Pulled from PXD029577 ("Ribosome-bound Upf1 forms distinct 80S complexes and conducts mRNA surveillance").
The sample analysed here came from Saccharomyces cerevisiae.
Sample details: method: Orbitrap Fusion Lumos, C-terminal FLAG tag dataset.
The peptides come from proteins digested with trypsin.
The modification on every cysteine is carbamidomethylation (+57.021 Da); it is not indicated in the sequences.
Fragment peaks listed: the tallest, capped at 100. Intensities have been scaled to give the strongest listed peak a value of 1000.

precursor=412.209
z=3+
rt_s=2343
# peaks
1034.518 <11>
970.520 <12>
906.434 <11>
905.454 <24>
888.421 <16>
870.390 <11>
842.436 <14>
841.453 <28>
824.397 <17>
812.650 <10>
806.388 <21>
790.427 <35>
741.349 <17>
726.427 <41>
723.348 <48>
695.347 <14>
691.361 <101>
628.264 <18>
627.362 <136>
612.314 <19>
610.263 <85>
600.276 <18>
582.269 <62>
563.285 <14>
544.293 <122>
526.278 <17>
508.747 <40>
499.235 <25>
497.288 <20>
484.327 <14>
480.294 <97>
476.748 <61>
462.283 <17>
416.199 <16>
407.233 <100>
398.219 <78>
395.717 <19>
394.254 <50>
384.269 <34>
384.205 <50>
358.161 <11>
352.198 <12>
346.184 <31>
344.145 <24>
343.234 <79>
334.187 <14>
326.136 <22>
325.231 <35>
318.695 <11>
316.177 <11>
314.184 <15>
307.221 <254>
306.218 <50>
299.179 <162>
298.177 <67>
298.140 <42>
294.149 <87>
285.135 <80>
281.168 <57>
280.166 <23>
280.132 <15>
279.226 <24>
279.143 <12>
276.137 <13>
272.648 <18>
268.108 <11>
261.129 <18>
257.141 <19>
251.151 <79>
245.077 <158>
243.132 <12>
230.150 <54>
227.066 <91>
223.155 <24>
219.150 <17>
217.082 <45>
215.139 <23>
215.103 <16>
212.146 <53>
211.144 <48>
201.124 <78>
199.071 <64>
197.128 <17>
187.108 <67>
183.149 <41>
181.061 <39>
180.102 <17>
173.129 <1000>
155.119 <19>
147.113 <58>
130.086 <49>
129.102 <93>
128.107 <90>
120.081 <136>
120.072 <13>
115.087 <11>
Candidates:
1. SIEDVFHLM[Oxidation]K: very high
Mods: oxidation on M9
Molecular formula: C55H87N13O17S
Share of listed intensity explained: 52%
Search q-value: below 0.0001
Precursor neutral mass: 1233.605 Da
Interpreted peaks: 147.11: y1 | 294.15: y2 | 407.23: y3 | 544.29: y4 | 272.65: y4^2 | 691.36: y5 | 346.18: y5^2 | 790.43: y6 | 395.72: y6^2 | 905.45: y7 | 201.12: b2 | 129.10: y1-H2O | 130.09: y1-NH3 | 230.15: y2-CH4SO | 276.14: y2-H2O | 343.23: y3-CH4SO | 480.29: y4-CH4SO | 526.28: y4-H2O | 627.36: y5-CH4SO | 314.18: y5-CH4SO^2 | 726.43: y6-CH4SO | 841.45: y7-CH4SO | 888.42: y7-NH3 | 508.75: y8-H2O^2 | 173.13: a2 | 326.14: int. EDV-H2O | 344.15: int. EDV | 358.16: int. IED | 384.21: int. VFH | 398.22: int. FHL | 497.29: int. VFHL | 120.08: immonium F